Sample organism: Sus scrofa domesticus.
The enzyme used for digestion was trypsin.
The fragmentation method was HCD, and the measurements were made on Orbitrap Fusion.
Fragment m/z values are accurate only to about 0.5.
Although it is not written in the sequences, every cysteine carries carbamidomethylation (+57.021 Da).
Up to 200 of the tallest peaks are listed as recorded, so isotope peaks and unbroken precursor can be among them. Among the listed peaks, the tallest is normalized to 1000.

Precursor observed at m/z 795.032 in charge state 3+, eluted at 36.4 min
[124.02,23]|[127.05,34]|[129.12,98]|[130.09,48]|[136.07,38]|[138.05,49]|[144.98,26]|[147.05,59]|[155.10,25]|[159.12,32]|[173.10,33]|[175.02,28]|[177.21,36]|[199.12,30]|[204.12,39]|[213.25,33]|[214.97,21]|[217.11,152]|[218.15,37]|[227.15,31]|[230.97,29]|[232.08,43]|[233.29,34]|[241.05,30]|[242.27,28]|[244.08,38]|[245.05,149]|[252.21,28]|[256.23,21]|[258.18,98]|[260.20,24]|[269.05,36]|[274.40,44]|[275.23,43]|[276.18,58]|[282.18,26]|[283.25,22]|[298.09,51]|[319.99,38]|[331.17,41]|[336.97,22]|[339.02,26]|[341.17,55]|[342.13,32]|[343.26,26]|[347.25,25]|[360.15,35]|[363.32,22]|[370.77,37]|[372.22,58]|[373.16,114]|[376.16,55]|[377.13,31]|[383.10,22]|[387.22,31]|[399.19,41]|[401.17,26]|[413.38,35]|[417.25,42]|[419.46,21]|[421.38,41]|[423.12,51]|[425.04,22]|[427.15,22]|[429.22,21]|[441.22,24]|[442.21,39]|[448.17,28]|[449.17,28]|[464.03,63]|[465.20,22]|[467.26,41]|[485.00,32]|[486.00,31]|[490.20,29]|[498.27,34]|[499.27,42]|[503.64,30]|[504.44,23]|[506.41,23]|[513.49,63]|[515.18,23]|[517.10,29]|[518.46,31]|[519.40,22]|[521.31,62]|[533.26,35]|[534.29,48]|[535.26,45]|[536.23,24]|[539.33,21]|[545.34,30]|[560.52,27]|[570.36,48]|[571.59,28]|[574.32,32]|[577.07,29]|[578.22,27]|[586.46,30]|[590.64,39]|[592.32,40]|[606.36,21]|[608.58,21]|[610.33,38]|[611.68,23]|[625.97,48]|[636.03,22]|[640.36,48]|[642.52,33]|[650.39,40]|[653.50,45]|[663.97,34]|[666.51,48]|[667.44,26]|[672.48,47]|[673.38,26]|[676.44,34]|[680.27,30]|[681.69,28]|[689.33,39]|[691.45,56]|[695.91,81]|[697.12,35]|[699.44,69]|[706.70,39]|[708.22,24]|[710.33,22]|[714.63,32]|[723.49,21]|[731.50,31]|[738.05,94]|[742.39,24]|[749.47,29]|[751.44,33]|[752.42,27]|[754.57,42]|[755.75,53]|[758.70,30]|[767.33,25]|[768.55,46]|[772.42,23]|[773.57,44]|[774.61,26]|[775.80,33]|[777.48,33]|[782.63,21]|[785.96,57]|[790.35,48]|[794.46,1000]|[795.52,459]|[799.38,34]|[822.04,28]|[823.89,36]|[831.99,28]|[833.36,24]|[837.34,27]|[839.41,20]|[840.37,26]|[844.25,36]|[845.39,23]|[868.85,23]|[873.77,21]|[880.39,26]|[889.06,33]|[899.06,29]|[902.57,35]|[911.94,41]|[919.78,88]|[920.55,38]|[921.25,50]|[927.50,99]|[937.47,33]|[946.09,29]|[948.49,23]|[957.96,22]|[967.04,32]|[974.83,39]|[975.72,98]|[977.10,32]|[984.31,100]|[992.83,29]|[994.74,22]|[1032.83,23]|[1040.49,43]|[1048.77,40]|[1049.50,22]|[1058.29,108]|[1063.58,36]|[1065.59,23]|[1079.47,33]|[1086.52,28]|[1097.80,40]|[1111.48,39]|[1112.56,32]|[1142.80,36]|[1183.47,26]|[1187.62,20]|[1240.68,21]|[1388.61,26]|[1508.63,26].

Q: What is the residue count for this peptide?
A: It contains 20 residues.

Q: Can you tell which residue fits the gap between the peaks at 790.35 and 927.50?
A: Gap: 137.15 | Match: histidine (H) | Residue mass: 137.06

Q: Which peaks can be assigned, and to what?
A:
y1-H2O: 129.12
Y immonium: 136.07
y2 2+: 138.05
a2: 144.98
y1: 147.05
b2: 173.10
y3: 376.16
b4: 417.25
y4: 539.33
b5: 545.34
b12 2+: 672.48
y5: 676.44
y11 2+: 689.33
y6: 790.35
y15 2+: 919.78
y7: 927.50
y16 2+: 984.31
y8: 1040.49
y9: 1111.48
y9 isotope: 1112.56
y10: 1240.68
y12: 1508.63

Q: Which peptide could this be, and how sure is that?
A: GDPFQCAVMHEALHNHYTQK - near certain